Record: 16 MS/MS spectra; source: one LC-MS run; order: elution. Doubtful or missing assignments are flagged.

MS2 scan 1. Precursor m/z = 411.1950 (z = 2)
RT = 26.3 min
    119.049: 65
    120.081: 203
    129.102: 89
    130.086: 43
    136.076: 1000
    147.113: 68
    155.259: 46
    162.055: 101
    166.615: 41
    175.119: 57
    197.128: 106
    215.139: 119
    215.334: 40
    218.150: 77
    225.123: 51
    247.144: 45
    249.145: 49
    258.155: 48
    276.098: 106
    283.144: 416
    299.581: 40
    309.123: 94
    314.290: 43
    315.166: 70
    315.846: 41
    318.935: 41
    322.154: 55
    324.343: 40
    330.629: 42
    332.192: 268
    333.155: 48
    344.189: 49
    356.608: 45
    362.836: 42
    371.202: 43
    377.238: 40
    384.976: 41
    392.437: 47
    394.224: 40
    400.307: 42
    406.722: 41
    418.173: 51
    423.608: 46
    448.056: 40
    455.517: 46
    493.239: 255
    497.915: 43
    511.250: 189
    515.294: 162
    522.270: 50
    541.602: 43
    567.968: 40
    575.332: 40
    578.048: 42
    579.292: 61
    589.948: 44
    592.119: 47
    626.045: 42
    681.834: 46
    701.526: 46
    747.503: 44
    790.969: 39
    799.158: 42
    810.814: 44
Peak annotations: none made
Peptide call: unknown

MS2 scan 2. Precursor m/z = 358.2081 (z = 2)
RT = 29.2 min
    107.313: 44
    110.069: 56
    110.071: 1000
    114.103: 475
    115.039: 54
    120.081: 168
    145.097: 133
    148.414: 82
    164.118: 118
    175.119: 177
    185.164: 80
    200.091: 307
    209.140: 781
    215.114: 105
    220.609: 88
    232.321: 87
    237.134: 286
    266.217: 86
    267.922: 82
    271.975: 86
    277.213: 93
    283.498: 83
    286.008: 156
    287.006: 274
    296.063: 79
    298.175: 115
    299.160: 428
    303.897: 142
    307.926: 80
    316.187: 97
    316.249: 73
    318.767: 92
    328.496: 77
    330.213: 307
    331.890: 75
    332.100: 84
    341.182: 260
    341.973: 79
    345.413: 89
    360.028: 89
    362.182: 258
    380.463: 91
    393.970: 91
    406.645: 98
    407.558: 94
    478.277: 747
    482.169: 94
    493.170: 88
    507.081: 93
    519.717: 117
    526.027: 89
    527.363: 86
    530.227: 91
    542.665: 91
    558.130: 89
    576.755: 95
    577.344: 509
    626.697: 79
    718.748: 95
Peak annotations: none made
Peptide call: not identified

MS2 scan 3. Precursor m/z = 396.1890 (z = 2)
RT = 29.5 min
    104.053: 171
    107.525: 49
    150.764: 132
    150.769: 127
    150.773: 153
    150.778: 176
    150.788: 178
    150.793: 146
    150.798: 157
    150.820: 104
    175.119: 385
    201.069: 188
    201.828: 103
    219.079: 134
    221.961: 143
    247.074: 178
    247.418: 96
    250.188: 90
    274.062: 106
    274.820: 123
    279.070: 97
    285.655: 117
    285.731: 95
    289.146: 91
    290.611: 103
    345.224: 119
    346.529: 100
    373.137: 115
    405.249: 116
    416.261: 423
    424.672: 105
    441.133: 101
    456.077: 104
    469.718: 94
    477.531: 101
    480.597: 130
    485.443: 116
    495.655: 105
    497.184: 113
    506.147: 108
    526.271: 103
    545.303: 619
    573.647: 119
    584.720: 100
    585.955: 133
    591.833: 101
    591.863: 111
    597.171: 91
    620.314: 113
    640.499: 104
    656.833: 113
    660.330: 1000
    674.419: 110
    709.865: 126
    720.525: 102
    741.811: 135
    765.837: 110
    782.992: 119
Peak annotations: 104.053 -> Imm-M; 175.119 -> y1; 219.079 -> a2; 247.074 -> b2; 345.224 -> y3; 373.137 -> internal DEAG; 416.261 -> y4; 545.303 -> y5; 660.330 -> y6
Peptide call: MDEAGLR
Reliability: very likely
Error: -1.1 ppm
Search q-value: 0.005
Organism: Chlamydomonas reinhardtii
Residues the ladder does not order: G5-L6

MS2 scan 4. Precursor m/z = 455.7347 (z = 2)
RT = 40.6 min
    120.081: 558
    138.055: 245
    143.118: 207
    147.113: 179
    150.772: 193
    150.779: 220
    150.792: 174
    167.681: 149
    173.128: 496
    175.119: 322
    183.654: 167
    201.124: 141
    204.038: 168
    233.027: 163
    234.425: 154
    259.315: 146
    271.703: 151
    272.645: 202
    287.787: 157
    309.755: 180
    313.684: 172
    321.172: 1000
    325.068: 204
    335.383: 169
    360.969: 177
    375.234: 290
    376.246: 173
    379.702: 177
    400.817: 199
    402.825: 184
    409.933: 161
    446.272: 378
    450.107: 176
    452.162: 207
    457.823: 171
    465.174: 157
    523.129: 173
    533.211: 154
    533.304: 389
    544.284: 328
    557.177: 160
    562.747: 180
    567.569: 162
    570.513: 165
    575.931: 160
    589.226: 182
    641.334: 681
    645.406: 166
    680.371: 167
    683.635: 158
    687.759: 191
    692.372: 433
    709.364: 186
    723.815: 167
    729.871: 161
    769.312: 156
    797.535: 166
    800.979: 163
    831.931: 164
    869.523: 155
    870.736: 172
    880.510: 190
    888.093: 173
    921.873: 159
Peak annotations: 120.081 -> Imm-F; 175.119 -> y1; 375.234 -> y3; 446.272 -> y4; 533.304 -> y5; 680.371 -> y6
Peptide call: ETFSATVR
Reliability: very likely
Error: -0.8 ppm
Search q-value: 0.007
Organism: Chlamydomonas reinhardtii
Residues the ladder does not order: E1-T2, T6-V7

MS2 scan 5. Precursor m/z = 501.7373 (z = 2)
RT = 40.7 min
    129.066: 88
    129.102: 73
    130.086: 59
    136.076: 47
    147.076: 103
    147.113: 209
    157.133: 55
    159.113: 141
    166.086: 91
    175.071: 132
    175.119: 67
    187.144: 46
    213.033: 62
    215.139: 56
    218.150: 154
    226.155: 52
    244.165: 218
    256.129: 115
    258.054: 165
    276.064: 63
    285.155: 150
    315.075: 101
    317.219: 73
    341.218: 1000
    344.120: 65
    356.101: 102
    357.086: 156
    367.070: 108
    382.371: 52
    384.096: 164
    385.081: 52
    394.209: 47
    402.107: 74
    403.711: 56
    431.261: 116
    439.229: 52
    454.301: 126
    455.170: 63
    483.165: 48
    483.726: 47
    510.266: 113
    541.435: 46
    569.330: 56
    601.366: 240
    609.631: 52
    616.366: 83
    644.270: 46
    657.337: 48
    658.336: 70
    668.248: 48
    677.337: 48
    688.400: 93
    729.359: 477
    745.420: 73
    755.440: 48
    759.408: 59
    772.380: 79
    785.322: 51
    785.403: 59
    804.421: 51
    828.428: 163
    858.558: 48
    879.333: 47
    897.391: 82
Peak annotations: none made
Peptide call: no peptide assigned

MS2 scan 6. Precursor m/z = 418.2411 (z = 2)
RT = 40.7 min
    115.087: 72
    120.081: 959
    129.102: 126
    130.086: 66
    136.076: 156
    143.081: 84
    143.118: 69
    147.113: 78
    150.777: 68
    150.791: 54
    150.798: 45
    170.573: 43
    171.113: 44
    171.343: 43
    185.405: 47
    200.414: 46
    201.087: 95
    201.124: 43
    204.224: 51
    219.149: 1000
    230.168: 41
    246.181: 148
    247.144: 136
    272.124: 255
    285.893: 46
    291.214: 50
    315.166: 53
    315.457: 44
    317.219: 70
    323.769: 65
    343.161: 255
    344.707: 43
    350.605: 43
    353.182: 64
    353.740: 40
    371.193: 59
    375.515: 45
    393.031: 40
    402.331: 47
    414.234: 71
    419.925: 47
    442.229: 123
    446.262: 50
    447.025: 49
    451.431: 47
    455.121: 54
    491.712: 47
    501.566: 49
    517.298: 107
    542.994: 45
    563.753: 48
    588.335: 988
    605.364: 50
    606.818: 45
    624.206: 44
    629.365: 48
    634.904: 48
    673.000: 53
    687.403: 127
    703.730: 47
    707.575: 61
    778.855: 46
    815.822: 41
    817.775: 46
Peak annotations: none made
Peptide call: no reliable match

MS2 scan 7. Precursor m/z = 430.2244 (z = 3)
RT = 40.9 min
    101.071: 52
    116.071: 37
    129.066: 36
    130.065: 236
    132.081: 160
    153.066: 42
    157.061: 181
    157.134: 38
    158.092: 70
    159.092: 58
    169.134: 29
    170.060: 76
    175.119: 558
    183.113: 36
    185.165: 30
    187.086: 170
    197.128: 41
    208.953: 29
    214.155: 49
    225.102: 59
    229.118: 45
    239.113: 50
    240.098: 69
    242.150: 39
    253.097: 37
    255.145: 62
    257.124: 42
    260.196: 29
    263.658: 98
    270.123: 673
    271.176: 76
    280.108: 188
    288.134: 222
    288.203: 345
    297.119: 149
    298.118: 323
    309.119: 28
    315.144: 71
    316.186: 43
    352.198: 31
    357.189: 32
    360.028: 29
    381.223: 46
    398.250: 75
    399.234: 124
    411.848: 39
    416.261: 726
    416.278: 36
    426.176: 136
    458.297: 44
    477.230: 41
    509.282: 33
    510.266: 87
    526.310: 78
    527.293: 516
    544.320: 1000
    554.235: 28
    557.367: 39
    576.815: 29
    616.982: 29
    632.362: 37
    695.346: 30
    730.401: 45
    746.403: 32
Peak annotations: none made
Peptide call: unknown

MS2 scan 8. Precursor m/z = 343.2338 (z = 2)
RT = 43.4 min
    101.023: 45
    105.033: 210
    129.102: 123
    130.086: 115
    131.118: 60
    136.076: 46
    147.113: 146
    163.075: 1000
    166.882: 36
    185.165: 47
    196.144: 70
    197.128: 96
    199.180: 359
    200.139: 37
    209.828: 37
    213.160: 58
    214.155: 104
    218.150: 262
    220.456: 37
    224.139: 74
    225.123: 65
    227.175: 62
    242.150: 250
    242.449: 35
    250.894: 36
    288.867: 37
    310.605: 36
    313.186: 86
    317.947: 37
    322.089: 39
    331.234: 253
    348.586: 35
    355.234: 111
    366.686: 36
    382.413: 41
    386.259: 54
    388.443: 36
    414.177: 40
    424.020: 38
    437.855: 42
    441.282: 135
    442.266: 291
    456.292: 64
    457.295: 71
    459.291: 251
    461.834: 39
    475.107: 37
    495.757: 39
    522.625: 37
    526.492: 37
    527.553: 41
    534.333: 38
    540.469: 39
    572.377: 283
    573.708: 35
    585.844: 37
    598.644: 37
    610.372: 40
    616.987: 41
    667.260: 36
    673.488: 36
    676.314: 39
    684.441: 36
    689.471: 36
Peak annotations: 129.102 -> y1-H2O; 130.086 -> y1-NH3; 147.113 -> y1; 199.180 -> a2; 200.139 -> y2-H2O; 218.150 -> y2; 227.175 -> b2; 242.150 -> internal LGA; 313.186 -> internal GALA; 331.234 -> y3; 355.234 -> b4; 442.266 -> y5-NH3; 459.291 -> y5; 572.377 -> y6
Peptide call: LLGALAK
Reliability: likely

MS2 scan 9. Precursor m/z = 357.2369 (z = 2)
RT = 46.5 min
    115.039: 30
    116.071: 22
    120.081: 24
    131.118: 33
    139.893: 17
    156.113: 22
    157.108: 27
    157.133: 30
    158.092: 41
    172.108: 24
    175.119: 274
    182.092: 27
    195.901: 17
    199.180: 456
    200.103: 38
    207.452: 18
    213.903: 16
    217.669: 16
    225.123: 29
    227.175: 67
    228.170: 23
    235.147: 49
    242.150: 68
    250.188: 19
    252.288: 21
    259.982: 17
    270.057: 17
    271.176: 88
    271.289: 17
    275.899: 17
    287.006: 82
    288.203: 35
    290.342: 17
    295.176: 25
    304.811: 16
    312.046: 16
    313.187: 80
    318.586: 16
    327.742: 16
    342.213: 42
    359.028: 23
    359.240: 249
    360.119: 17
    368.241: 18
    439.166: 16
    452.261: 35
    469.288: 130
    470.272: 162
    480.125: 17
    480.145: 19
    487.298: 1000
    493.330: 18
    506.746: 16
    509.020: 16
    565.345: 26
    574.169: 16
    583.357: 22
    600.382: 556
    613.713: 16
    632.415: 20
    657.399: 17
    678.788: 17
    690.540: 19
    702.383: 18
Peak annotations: 157.108 -> y1-H2O; 158.092 -> y1-NH3; 175.119 -> y1; 199.180 -> a2; 200.103 -> internal GAA; 227.175 -> b2; 242.150 -> internal IGA; 271.176 -> y2-NH3; 288.203 -> y2; 313.187 -> internal IGAA; 342.213 -> y3-NH3; 359.240 -> y3; 470.272 -> y5-NH3; 487.298 -> y5; 583.357 -> y6-NH3; 600.382 -> y6
Peptide call: LIGAAIR
Reliability: toss-up
Also possible: LLGAALR (toss-up)

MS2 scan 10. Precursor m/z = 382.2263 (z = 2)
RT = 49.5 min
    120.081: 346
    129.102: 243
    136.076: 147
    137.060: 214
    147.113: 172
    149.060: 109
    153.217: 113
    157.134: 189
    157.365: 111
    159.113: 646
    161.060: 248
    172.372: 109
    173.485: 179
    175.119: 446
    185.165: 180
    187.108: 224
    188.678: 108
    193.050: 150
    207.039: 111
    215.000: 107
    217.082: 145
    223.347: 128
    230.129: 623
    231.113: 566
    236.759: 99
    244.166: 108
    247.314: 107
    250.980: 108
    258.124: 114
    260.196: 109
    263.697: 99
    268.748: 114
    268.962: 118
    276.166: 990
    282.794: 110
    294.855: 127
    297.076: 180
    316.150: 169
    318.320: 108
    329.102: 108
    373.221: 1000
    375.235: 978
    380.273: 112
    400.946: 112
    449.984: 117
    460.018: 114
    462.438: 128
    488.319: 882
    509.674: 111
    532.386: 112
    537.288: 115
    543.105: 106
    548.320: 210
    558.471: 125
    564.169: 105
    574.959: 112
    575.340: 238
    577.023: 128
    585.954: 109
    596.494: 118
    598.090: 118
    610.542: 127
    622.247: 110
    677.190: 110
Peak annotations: none made
Peptide call: not identified

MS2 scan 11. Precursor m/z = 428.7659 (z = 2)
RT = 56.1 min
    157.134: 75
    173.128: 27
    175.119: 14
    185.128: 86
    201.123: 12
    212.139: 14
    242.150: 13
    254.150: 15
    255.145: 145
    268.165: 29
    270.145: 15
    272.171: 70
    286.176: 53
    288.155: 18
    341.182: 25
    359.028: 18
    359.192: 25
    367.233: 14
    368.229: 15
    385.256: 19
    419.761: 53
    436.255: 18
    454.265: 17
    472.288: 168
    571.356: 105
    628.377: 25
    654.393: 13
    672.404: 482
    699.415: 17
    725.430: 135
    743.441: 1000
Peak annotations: 157.134 -> internal LA-CO; 173.128 -> a2; 175.119 -> y1; 185.128 -> internal LA; 201.123 -> b2; 255.145 -> y2-NH3; 270.145 -> b3-H2O; 272.171 -> y2; 288.155 -> b3; 359.192 -> internal SSLA; 368.229 -> y3-NH3; 385.256 -> y3; 419.761 -> precursor-H2O++; 454.265 -> b5-H2O; 725.430 -> y7-H2O; 743.441 -> y7
Peptide call: LSSLALPR
Reliability: very likely
Error: -0.6 ppm
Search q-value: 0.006
Organism: Chlamydomonas reinhardtii
Residues the ladder does not order: L4-A5

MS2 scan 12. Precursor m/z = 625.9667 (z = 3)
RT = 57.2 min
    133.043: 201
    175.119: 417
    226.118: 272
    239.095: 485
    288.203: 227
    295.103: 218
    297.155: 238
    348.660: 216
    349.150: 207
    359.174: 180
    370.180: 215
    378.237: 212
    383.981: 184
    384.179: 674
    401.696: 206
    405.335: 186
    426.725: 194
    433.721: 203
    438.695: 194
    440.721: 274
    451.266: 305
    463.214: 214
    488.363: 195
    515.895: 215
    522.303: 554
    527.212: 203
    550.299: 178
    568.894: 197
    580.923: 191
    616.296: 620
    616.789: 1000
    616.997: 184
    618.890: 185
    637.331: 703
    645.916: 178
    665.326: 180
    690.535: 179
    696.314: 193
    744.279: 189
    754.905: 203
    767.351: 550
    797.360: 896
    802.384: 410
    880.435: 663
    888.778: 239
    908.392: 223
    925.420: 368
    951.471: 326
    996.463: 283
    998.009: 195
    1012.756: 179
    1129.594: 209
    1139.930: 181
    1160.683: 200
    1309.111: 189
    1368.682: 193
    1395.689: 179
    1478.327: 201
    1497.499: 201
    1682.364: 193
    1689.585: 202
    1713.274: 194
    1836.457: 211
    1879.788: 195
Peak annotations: none made
Peptide call: none found

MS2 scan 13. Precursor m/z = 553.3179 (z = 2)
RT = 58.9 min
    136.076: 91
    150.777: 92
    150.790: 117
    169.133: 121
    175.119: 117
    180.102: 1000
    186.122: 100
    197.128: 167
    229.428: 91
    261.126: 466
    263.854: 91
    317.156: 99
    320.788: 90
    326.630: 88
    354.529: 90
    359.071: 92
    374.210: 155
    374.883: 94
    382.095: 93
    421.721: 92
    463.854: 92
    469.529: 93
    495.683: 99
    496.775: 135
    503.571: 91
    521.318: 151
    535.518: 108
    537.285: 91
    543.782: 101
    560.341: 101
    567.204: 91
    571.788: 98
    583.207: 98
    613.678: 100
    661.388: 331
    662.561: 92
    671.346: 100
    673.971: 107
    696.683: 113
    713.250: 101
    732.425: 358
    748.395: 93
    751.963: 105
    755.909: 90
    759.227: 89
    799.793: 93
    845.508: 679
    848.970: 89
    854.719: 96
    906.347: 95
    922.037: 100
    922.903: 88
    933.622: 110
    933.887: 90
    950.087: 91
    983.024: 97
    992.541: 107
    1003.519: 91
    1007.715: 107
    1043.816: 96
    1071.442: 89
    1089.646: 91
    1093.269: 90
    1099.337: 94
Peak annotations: none made
Peptide call: unidentified

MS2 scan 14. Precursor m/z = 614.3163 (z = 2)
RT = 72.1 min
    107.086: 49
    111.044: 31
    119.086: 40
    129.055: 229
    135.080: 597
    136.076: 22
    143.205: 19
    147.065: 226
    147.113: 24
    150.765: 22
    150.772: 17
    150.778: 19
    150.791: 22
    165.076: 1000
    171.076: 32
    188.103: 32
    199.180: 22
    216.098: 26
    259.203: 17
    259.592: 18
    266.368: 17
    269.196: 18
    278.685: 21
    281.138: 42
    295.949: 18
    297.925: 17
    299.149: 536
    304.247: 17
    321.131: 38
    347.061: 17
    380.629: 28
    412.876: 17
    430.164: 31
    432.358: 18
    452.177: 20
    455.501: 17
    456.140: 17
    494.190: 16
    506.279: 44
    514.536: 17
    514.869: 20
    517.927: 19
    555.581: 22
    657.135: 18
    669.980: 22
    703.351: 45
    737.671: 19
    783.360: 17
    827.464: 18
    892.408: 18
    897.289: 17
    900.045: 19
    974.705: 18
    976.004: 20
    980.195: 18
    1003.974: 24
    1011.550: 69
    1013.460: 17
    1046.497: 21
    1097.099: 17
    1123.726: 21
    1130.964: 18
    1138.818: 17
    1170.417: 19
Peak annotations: none made
Peptide call: no confident match

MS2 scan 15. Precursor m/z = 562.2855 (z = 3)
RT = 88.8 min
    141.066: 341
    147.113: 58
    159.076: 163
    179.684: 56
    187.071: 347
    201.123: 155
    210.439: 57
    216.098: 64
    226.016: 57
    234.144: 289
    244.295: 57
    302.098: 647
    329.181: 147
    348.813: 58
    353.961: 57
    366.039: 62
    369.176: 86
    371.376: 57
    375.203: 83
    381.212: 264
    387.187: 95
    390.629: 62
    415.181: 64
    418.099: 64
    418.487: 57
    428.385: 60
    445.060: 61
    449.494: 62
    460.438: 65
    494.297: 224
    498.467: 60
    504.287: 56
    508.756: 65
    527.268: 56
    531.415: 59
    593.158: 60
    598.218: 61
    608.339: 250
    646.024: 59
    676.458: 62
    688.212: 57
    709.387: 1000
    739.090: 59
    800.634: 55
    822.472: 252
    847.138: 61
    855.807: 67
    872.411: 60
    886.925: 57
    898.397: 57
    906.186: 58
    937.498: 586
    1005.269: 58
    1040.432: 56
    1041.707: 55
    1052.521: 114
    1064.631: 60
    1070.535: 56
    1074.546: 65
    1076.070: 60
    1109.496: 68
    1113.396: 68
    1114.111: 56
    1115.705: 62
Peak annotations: none made
Peptide call: unidentified

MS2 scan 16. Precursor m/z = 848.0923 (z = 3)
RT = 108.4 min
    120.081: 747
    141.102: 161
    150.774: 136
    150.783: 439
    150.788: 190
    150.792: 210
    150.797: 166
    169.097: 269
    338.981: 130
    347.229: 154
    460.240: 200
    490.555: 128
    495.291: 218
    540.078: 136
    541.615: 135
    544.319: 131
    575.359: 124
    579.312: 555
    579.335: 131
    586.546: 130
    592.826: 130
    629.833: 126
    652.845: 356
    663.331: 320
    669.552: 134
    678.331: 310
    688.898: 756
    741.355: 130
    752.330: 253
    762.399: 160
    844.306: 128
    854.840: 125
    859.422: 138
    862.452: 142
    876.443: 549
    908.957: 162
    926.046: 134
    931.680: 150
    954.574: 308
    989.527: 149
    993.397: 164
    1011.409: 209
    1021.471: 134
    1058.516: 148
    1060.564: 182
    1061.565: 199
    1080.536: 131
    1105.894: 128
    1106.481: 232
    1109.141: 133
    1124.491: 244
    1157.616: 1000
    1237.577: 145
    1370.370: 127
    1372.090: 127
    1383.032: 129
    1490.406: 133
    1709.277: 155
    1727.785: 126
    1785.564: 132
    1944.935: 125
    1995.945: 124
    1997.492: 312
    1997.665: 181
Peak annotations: none made
Peptide call: unknown

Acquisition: The material is from Chlamydomonas reinhardtii. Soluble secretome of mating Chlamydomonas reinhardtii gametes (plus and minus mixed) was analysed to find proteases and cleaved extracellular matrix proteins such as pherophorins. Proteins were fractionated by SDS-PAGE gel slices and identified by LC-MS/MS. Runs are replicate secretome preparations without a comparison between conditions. Sample conditions: material: soluble secretome of mating gametes; extract: SDS-PAGE gel slice, tryptic digest. Digestion of the proteins employed trypsin. Acquisition instrument: Orbitrap Fusion.